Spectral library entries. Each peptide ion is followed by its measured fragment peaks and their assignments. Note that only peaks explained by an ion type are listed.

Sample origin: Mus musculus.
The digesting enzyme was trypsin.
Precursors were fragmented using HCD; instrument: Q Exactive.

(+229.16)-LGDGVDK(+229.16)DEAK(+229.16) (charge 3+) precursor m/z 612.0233
[230.170, 999] = tag ion
[315.260, 124] = a1
[343.255, 133] = b1
[376.276, 196] = y1
[400.276, 59] = b2
[447.314, 171] = y2
[473.293, 76] = internal-DK(+229.16)
[515.303, 467] = b3
[524.825, 355] = y5++
[558.346, 74] = y3-H2O
[572.324, 54] = b4
[576.356, 243] = y3
[629.856, 159] = b8++
[660.383, 283] = y8++
[691.382, 84] = y4
[746.409, 85] = y10++
[786.421, 174] = b6
Confidence: 0.99